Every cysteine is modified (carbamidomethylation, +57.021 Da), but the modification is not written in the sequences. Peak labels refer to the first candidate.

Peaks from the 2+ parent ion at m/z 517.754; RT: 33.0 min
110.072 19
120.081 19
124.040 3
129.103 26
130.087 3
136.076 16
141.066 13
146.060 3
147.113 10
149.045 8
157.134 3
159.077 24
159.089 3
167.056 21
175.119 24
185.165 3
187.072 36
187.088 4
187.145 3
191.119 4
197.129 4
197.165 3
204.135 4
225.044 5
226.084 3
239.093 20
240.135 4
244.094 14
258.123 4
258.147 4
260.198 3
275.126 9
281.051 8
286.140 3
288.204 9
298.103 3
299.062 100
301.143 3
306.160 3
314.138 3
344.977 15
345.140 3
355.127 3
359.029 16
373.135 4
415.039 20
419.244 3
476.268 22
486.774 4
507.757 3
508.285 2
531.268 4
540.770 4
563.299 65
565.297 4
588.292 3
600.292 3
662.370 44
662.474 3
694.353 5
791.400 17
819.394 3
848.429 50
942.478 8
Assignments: 563.299 is y5+; 848.429 is y8+; 662.370 is y6+; 187.072 is b2+; 175.119 is y1+; 159.077 is a2+; 476.268 is y4+; 791.400 is y7+; 244.094 is b3+; 373.135 is b4+; 258.147 is internal SGL; 240.135 is internal SGL-H2O; 355.127 is b4-H2O+; 419.244 is y3+; 226.084 is b3-H2O+; 345.140 is a4+; 306.160 is y2+; 286.140 is internal GEV
Call: GEGEVSGLMR (very high, 99%)
Chemical formula: C41H71N13O16S
Intensity explained: 43%
Source protein: Transcription intermediary factor 1-beta (TRIM28, Q13263)
Position in protein: 474-483

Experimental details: Species of origin: Homo sapiens. Spectra were acquired by HCD fragmentation.